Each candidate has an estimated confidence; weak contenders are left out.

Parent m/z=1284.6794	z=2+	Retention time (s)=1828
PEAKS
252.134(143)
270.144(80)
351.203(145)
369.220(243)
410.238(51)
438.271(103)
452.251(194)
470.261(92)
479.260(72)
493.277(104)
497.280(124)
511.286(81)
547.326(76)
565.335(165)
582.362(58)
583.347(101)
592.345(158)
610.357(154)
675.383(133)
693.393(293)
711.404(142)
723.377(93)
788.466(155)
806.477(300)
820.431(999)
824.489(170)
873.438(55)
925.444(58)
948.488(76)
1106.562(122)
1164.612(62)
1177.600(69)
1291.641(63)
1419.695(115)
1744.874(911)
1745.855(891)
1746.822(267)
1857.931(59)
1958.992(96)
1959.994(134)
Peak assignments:
369.220 y3 +PRP
497.280 y4 +Q
723.377 y6 +PE
820.431 y7 +P
948.488 y8 +Q
1106.562 y10 +GT
1177.600 y11 +A
1291.641 y12 +N
1419.695 y13 +Q
1744.874 y16 +PLD
1857.931 y17 +I
1958.992 y18 +T
410.238 b5
511.286 b6 +T
610.357 b7 +V
711.404 b8 +T
824.489 b9 +I
493.277 b6-H2O
592.345 b7-H2O
693.393 b8-H2O
806.477 b9-H2O
582.362 a7
252.134 internal PAT-H2O
270.144 internal PAT
470.261 internal PATVT
583.347 internal PATVTI
1959.994 y18 isotope
Matches: {"LGAPATVTIPLDQNAGTQPPEQPRP": 0.99}
PTMs: none | Monoisotopic mass: 2567.3344 Da | Explained intensity: 68% | Backbone bonds with an ion: 14 of 24 | Species: Akkermansia muciniphila | Order not fixed by the main ion series: L1-A5, P10-D12, G16-T17, P20-E21, P23-P25

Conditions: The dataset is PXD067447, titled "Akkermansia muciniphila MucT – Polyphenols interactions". This one is from Akkermansia muciniphila ATCC BAA-835. Recorded for this sample: strain: MucT (ATCC BAA-835); material: cells; medium: basal medium; treatment: vehicle control; time: 12 h. Proteins were cut into peptides with trypsin. MS2 spectra: HCD, acquired on Orbitrap Exploris 480.